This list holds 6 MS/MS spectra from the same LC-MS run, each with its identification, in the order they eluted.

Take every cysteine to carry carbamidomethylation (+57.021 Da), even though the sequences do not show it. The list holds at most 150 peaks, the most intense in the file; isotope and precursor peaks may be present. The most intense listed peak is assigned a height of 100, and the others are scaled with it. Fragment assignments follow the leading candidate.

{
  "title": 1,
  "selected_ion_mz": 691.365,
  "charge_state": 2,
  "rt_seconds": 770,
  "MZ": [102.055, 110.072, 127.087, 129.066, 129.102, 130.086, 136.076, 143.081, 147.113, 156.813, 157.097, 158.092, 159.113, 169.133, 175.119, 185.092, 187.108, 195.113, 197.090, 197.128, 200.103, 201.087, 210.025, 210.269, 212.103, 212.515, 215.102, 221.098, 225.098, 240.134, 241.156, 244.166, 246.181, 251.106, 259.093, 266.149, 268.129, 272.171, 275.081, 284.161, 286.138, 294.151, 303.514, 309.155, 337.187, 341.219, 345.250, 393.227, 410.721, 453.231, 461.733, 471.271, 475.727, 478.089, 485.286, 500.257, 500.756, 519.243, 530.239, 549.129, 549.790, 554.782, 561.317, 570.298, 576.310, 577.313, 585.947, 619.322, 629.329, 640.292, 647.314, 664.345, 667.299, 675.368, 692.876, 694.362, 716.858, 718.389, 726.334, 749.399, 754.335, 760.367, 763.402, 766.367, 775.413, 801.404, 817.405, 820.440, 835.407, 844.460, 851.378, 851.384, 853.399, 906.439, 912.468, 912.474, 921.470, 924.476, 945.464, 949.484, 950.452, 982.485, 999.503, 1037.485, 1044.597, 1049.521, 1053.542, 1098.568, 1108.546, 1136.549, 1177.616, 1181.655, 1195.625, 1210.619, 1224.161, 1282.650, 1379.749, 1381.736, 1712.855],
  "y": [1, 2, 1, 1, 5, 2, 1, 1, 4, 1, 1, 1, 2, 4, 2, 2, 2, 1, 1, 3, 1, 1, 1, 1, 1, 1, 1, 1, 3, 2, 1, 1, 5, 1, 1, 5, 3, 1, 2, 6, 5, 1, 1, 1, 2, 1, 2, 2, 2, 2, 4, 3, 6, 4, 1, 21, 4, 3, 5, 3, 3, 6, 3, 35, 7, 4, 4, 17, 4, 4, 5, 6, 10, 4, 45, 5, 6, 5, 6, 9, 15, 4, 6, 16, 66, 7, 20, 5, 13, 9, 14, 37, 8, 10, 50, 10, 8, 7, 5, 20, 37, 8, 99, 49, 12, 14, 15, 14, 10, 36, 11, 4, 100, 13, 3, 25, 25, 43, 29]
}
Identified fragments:
m/z 110.072: immonium H
m/z 129.102: y1-H2O
m/z 130.086: y1-NH3
m/z 147.113: y1
m/z 157.097: int(GV)
m/z 159.113: a2
m/z 169.133: int(PV-CO)
m/z 185.092: int(SP)
m/z 187.108: b2
m/z 197.128: int(PV)
m/z 225.098: int(SH)
m/z 246.181: y2
m/z 266.149: b3-H2O
m/z 275.081: int(CN)
m/z 284.161: b3
m/z 345.250: y3
m/z 500.257: y9^2+
m/z 500.756: y9^2+ 13C
m/z 519.243: b10^2+
m/z 549.790: y10^2+
m/z 577.313: int(PVSHGV)
m/z 619.322: y5
m/z 664.345: b7
m/z 718.389: y6
m/z 763.402: b8
m/z 775.413: y7
m/z 912.474: y8
m/z 982.485: y9-NH3
m/z 999.503: y9
m/z 1037.485: b10
m/z 1098.568: y10
m/z 1136.549: b11
m/z 1177.616: y11-H2O
m/z 1195.625: y11
m/z 1282.650: y12
What it could be:
- VSPVSHGVCNVVK (confidence 99%)
Elemental formula: C59H100N18O18S
Intensity explained: 44%

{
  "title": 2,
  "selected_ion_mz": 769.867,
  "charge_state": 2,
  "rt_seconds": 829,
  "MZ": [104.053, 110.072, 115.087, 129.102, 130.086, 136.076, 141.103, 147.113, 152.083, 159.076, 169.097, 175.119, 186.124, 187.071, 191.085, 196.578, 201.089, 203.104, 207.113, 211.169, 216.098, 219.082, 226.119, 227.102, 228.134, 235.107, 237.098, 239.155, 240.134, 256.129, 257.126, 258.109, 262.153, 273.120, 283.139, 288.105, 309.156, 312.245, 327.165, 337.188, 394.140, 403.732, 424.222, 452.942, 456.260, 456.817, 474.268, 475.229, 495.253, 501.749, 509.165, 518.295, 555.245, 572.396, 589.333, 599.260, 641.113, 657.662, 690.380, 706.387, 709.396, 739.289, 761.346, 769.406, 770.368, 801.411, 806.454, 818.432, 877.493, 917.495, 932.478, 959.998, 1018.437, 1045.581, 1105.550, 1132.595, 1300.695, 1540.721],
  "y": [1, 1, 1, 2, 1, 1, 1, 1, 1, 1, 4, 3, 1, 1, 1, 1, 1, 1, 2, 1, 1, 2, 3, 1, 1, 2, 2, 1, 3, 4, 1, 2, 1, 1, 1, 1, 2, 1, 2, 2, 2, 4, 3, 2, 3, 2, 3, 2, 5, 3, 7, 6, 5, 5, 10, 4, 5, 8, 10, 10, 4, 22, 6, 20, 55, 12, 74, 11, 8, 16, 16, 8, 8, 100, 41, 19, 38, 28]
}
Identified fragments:
m/z 104.053: immonium M
m/z 129.102: y1-H2O
m/z 130.086: y1-NH3
m/z 147.113: y1
m/z 191.085: a2
m/z 216.098: int(GSA)
m/z 219.082: b2
m/z 273.120: int(SQG)
m/z 288.105: b3-H2O
m/z 518.295: y6
m/z 589.333: y7
m/z 690.380: y8
m/z 761.346: precursor-NH3^2+
m/z 801.411: y9-NH3
m/z 818.432: y9
m/z 917.495: y10
m/z 1105.550: y12
What it could be:
- MSSQGMVQTAGGSAVK (confidence 99%)
Elemental formula: C61H107N19O23S2
Intensity explained: 19%
Looks chimeric with: APAPASPAAPPPSGPVR, 2+, precursor 770.42. Ions: b2 169.097, y1 175.119, b3 240.134, b4 337.188, y7 709.396, y8 806.454, y9 877.493, y11 1045.581, y14 1300.695

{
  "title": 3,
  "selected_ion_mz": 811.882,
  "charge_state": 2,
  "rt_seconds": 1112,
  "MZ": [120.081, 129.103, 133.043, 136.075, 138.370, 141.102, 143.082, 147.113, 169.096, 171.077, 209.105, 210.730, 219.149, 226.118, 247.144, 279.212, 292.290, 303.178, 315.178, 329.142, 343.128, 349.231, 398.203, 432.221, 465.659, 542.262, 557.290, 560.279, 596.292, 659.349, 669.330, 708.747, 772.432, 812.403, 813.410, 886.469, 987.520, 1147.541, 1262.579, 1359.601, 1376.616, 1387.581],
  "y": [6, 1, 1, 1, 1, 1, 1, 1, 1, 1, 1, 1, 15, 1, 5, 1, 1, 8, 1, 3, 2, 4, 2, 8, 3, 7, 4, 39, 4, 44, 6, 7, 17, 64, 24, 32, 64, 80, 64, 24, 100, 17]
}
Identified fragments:
m/z 120.081: immonium F
m/z 133.043: immonium C(cam)
m/z 219.149: a2
m/z 247.144: b2
m/z 303.178: y2
m/z 329.142: int(VND)
m/z 432.221: y3
m/z 542.262: y4-H2O
m/z 560.279: y4
m/z 659.349: y5
m/z 772.432: y6
m/z 886.469: y7
m/z 987.520: y8
m/z 1147.541: y9
m/z 1262.579: y10
m/z 1359.601: y11-NH3
m/z 1376.616: y11
What it could be:
- FVNDCTNLVQEQR (confidence 99%)
Elemental formula: C67H107N21O24S
Intensity explained: 78%

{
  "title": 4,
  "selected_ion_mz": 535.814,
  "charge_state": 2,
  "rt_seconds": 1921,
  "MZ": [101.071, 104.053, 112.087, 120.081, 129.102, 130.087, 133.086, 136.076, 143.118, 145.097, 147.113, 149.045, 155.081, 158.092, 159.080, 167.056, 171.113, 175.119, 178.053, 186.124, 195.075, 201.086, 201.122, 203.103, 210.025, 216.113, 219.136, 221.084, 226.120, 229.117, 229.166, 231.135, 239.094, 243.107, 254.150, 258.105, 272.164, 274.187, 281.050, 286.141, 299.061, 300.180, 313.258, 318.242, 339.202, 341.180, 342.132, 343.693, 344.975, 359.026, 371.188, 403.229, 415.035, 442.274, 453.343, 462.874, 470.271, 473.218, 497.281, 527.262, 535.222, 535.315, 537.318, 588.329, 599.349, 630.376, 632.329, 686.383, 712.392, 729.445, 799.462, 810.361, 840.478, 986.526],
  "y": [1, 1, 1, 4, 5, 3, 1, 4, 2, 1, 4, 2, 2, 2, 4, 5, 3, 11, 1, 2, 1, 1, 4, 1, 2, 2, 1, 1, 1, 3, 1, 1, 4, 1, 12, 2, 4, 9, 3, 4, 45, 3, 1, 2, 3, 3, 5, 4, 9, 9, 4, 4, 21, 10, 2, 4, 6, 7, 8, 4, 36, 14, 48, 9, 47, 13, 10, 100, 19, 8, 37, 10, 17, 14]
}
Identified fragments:
m/z 112.087: immonium R-NH3
m/z 158.092: y1-NH3
m/z 175.119: y1
m/z 201.122: int(LS)
m/z 229.117: int(VE)
m/z 254.150: b3-H2O
m/z 272.164: b3
m/z 274.187: y2
m/z 300.180: y5^2+
m/z 343.693: y6^2+
m/z 403.229: y3
m/z 599.349: y5
m/z 686.383: y6
m/z 799.462: y7
What it could be:
- GTLLSPVEVR (confidence 99%)
Elemental formula: C47H83N13O15
Intensity explained: 37%

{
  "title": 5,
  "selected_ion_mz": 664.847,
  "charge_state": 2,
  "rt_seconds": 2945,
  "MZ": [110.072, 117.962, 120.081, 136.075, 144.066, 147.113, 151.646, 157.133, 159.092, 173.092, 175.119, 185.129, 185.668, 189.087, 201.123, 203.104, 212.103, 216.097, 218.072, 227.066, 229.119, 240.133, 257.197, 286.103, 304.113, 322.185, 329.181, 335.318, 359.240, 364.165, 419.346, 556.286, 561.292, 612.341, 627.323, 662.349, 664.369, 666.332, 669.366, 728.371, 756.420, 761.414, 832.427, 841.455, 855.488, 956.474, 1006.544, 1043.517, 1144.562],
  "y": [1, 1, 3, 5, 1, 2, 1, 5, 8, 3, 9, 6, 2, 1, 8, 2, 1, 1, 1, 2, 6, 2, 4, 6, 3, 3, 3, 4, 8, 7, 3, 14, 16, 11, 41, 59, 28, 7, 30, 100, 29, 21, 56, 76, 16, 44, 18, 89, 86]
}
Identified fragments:
m/z 120.081: immonium F
m/z 136.075: immonium Y
m/z 157.133: a2
m/z 173.092: int(AT)
m/z 175.119: y1
m/z 185.129: b2
m/z 189.087: int(TS)
m/z 201.123: int(DL-CO)
m/z 229.119: int(DL)
m/z 286.103: int(TSD-H2O)
m/z 304.113: int(TSD)
m/z 322.185: y2
m/z 556.286: y4
m/z 627.323: y5
m/z 728.371: y6
m/z 841.455: y7
m/z 956.474: y8
m/z 1043.517: y9
m/z 1144.562: y10
What it could be:
- LATSDLTAAYFR (confidence 99%)
Elemental formula: C60H93N15O19
Intensity explained: 60%

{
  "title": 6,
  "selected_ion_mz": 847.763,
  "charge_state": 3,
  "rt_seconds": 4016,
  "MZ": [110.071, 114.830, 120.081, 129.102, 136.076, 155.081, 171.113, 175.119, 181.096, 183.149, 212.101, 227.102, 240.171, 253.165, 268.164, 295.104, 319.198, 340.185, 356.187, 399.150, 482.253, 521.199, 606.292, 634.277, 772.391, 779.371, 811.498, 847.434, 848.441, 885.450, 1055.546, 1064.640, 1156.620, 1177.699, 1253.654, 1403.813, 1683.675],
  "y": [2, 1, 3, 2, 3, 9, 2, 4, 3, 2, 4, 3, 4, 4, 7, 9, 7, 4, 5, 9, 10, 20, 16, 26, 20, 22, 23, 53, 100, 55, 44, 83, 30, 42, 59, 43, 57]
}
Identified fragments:
m/z 110.071: immonium H
m/z 120.081: immonium F
m/z 129.102: y1-H2O
m/z 136.076: immonium Y
m/z 155.081: b2
m/z 171.113: int(AV)
m/z 212.101: int(NP)
m/z 240.171: a3
m/z 268.164: b3
m/z 319.198: y3
m/z 482.253: y4
m/z 779.371: b15^2+
m/z 885.450: y8
m/z 1055.546: y10
m/z 1156.620: y11
m/z 1253.654: y12
What it could be:
- GPIQNLDDHLANPTAVNAFAYATK (confidence 90%)
Elemental formula: C113H173N31O36
Intensity explained: 33%

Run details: Sample species: Chlamydomonas reinhardtii. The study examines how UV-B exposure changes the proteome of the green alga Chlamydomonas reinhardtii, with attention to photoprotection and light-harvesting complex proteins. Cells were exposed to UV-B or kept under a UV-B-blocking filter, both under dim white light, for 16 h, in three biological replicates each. Recorded for this sample: material: cells, membrane-enriched pellet; treatment: UV-B; time: 16 h; medium: High Salt Medium. Digested with trypsin. Acquisition was done on Q Exactive HF.